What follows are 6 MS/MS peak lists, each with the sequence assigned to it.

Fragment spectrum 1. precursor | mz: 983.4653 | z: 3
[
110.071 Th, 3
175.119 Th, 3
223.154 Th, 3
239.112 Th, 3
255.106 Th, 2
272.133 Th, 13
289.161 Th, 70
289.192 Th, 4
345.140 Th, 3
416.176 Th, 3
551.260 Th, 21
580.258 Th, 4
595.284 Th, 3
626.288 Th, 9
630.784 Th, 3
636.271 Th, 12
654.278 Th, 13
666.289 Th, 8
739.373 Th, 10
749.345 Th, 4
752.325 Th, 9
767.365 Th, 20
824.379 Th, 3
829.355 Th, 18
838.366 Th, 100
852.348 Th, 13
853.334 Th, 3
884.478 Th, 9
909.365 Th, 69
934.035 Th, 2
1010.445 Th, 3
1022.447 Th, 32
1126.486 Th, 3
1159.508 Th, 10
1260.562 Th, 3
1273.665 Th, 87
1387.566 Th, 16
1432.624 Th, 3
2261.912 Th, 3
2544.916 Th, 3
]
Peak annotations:
y1 +R	175.119
y2 +N	289.161
y4 +FD	551.260
y5 +D	666.289
y7 +GE	852.348
y8 +G	909.365
y9 +L	1022.447
y10 +H	1159.508
y10++	580.258
y11 +T	1260.562
y11++	630.784
y13 +GD	1432.624
y14++ +A	752.325
y16++ +AT	838.366
b11	1273.665
y2-NH3	272.133
y16-H2O++	829.355
int TH	239.112
int TAGD	345.140
imm(H)	110.071
First choice: [Acetyl]-LTIDDGIFEVKATAGDTHLGGEDFDNR, 0.90
Mods: acetylation on the N-terminus; Theoretical neutral mass: 2947.3836 Da; Precursor mass error: -3.2 ppm; Explained intensity: 79%; Precursor neutral mass: 2947.374 Da

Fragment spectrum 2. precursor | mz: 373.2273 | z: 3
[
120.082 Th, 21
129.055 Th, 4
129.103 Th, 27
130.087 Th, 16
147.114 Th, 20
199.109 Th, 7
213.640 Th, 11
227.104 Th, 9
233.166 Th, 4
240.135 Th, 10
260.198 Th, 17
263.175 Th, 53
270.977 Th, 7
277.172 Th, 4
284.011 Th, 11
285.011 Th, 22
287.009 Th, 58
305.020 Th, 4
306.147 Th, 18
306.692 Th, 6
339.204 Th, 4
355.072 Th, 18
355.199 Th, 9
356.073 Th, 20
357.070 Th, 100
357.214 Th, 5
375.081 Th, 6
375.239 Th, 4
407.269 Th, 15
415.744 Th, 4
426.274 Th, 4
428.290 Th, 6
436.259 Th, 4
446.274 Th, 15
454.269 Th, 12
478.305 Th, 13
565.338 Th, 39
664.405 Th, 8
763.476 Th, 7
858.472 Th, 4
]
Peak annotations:
y1 +K	147.114
y2 +L	260.198
y3 +F	407.269
y4 +A	478.305
y5 +S	565.338
y6 +V	664.405
y7 +V	763.476
b2 +PE	227.104
b3 +K	355.199
b4 +V	454.269
b5++ +V	277.172
b8 +SAF	858.472
y1-H2O	129.103
y1-NH3	130.087
b4-H2O	436.259
a2	199.109
a4	426.274
int SAF	306.147
int EKV-H2O	339.204
int EKV	357.214
imm(F)	120.082
First choice: PEKVVSAFLK, 0.99
Mods: none; Theoretical neutral mass: 1116.6543 Da; Precursor mass error: +5.2 ppm; Explained intensity: 42%; Precursor neutral mass: 1116.660 Da

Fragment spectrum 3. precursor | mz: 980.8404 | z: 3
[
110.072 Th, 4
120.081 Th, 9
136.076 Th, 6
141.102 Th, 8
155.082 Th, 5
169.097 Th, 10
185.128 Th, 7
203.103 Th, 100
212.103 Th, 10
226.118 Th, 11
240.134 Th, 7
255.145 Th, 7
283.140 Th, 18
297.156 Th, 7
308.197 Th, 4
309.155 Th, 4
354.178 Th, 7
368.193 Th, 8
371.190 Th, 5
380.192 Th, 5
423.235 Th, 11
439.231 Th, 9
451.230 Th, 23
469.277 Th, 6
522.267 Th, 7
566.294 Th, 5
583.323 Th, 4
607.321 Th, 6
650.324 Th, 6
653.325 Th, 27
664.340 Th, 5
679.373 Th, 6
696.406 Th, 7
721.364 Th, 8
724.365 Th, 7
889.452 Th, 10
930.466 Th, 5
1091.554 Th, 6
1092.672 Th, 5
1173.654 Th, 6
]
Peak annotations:
y2 +PS	203.103
y4 +PA	371.190
y8	653.325
y9 +A	724.365
y14	1091.554
b2 +AL	185.128
b5 +ANV	469.277
b6 +N	583.323
b7 +I	696.406
b6-NH3	566.294
b7-NH3	679.373
int PA-CO	141.102
int GP	155.082
int PA	169.097
int GGP	212.103
int GPA	226.118
int APA	240.134
int AGGP	283.140
int PAAG	297.156
int PAAGA	368.193
int PAGGP	380.192
int PAAGAA	439.231
int PAGGPA	451.230
First choice: ALANVNIGSLIC[Carbamidomethyl]NVGAGGPAPAAGAAPAGGPAPS, 0.90
Mods: carbamidomethylation on C12; Theoretical neutral mass: 2939.4923 Da; Precursor mass error: +2.4 ppm; Explained intensity: 73%; Precursor neutral mass: 2939.499 Da

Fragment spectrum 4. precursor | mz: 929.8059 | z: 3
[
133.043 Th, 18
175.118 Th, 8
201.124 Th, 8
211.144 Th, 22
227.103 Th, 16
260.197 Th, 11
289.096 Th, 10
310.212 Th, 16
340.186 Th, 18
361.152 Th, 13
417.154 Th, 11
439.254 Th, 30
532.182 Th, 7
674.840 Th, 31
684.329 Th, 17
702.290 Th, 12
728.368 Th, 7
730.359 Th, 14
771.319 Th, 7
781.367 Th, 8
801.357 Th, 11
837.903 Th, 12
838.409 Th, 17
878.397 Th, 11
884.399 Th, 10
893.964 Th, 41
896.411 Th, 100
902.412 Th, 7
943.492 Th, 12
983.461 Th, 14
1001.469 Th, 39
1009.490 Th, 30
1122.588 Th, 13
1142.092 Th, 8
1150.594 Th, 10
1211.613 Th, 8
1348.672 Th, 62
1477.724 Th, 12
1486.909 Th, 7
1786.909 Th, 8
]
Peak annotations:
y2 +LK	260.197
y6	684.329
y8 +PD	896.411
y9 +L	1009.490
y10 +I	1122.588
y12 +PE	1348.672
y12++	674.840
y13 +E	1477.724
y16 +PIV	1786.909
y16++	893.964
y17++ +V	943.492
b2 +SI	201.124
b3 +C[Carbamidomethyl]	361.152
b8	902.412
b9 +V	1001.469
b11 +PI	1211.613
y8-H2O	878.397
y13-H2O++	730.359
b7-H2O	771.319
b8-H2O	884.399
b9-H2O	983.461
int PI	211.144
int EP	227.103
int C[Carbamidomethyl]Q	289.096
int IVP	310.212
int PEI	340.186
int C[Carbamidomethyl]QQ	417.154
int PIVE	439.254
int C[Carbamidomethyl]QQN[Deamidated]	532.182
imm(C(cam))	133.043
First choice: SIC[Carbamidomethyl]QQN[Deamidated]GIVPIVEPEILPDGDHDLK, 0.85; SIC[Carbamidomethyl]QQ[Deamidated]NGIVPIVEPEILPDGDHDLK, 0.10; SIC[Carbamidomethyl]Q[Deamidated]QNGIVPIVEPEILPDGDHDLK, 0.05
Mods: carbamidomethylation on C3 and deamidation on N6; Theoretical neutral mass: 2786.3797 Da; Precursor mass error: +5.8 ppm; Explained intensity: 86%; Precursor neutral mass: 2786.396 Da

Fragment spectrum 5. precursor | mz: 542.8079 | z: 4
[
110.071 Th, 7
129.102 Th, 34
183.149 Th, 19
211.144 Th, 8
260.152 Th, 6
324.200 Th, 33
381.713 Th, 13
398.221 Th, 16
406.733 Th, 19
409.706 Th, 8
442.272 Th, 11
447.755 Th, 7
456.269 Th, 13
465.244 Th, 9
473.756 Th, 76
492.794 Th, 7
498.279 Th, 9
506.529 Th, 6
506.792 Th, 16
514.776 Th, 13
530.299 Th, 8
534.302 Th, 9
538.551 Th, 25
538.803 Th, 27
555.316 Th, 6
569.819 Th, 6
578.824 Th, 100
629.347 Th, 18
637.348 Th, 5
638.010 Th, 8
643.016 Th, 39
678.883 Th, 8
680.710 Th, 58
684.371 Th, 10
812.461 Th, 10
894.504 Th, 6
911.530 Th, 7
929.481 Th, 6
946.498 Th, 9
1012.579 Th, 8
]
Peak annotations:
y5++	324.200
y6++ +D	381.713
y8 +PS	946.498
y8++	473.756
y9++ +I	530.299
y10++ +P	578.824
y11++ +T	629.347
y12++ +V	678.883
y17+++	643.016
y18+++ +I	680.710
b7	812.461
b7++	406.733
b8 +V	911.530
b8++	456.269
b9 +T	1012.579
b9++	506.792
b10++ +P	555.316
y1-H2O	129.102
y8-NH3	929.481
y8-NH3++	465.244
y10-H2O++	569.819
b7-NH3++	398.221
b8-NH3	894.504
b8-NH3++	447.755
b9-NH3++	498.279
precursor-NH3++++	538.551
int PI-CO	183.149
int PI	211.144
precursor-NH3++++ M+1	538.803
First choice: KIGRIEDVTPIPSDSTRRK, 0.99
Mods: none; Theoretical neutral mass: 2167.2073 Da; Precursor mass error: -2.2 ppm; Explained intensity: 87%; Precursor neutral mass: 2167.202 Da

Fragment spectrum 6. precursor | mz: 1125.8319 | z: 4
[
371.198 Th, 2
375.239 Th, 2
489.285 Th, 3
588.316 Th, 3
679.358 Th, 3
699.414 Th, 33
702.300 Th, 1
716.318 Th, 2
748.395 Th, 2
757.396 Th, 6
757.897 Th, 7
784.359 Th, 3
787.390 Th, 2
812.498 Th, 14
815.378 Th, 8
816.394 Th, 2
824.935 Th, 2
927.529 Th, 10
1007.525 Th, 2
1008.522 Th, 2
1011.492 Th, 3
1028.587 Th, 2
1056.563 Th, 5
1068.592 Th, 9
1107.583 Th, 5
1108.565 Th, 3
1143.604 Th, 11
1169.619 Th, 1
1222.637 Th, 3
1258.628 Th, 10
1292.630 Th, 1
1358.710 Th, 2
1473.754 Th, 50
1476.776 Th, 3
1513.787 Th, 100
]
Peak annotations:
y3 +ISR	375.239
y4 +N	489.285
y6 +PL	699.414
y7 +L	812.498
y8 +D	927.529
y9 +E	1056.563
y10 +S	1143.604
y11 +D	1258.628
y12++ +V	679.358
y14 +GV	1513.787
y14++	757.396
y14-H2O++	748.395
y14++ M+1	757.897
First choice: YVRRVFIM[Oxidation]DNC[Carbamidomethyl]EELIPEYLNFIRGVVDSEDLPLNISR, 0.90
Mods: oxidation on M8 and carbamidomethylation on C11; Theoretical neutral mass: 4499.2617 Da; Precursor mass error: +8.2 ppm; Explained intensity: 65%; Precursor neutral mass: 4499.298 Da

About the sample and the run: Origin (species): Homo sapiens. Method used for fragmentation: HCD.